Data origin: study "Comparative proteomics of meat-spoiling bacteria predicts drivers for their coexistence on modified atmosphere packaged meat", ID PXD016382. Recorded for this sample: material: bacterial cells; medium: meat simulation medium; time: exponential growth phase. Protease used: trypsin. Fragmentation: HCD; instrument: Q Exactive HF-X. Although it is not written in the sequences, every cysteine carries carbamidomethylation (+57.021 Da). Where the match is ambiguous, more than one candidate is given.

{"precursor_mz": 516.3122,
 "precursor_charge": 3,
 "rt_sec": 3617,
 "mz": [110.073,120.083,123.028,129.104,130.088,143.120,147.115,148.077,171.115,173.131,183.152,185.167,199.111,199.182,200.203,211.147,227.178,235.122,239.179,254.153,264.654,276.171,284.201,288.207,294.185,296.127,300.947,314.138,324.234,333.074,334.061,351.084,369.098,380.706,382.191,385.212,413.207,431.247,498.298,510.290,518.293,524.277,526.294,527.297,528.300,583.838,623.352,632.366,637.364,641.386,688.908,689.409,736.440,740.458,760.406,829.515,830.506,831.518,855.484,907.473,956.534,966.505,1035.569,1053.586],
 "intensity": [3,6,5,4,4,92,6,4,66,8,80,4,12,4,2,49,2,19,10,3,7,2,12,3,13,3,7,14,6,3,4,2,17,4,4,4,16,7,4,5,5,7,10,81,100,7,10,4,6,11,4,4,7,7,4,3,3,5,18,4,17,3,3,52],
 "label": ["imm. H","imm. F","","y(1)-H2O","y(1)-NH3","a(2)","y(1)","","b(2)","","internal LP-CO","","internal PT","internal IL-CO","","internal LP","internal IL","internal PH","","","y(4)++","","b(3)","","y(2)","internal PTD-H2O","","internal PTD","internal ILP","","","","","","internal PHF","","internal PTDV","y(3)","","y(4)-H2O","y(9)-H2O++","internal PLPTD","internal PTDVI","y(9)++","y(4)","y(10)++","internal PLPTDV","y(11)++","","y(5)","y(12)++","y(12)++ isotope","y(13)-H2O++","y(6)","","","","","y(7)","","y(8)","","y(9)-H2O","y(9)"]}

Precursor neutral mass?
1545.915 Da, where the mass equals 3 times (m/z − 1.00728).

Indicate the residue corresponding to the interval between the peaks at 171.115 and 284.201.
The spacing of 113.086 matches leucine or isoleucine (L/I), whose residue mass is 113.084.

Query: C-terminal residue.
K, that is, lysine.

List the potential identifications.
GILPLPTDVIPHFK (almost certain)